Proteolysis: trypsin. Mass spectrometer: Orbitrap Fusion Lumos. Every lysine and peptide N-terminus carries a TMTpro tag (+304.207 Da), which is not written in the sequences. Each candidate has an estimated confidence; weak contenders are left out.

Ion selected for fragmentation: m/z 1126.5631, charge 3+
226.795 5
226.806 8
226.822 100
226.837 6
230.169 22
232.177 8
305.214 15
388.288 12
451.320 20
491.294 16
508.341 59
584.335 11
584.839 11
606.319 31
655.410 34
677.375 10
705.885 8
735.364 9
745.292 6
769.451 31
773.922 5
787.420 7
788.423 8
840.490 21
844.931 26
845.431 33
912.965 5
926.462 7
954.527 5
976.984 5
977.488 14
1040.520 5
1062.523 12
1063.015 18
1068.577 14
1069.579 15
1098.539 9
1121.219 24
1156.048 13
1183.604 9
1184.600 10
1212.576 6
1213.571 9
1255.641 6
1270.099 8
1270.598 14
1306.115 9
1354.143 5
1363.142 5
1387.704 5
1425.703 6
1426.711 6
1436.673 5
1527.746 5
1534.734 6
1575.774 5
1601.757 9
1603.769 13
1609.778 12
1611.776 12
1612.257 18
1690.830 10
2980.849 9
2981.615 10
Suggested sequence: WDEKWGYDYTGNADNNANFGK
P(correct): 99%
Monoisotopic mass: 3376.6571 Da
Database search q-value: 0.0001
Order not shown by the fragments: G11-N12
Ion assignments: y1 +K at 451.32, y2 +G at 508.34, y3 +F at 655.41, y4 +N at 769.45, y5 +A at 840.49, y6 +N at 954.53, y7 +N at 1068.58, y8 +D at 1183.60, y11 +GNA at 1425.70, b1 +W at 491.29, b2 +D at 606.32, b3 +E at 735.36, b4++ +K at 584.34, b5++ +W at 677.38, b6++ +G at 705.89, b7++ +Y at 787.42, b8++ +D at 844.93, b9++ +Y at 926.46, b10++ +T at 976.98, b12++ +GN at 1062.52, b15++ +ADN at 1212.58, tag ion at 305.21, b4++ isotope at 584.84, b8++ isotope at 845.43, b12++ isotope at 1063.02, y7 isotope at 1069.58, y8 isotope at 1184.60, y11 isotope at 1426.71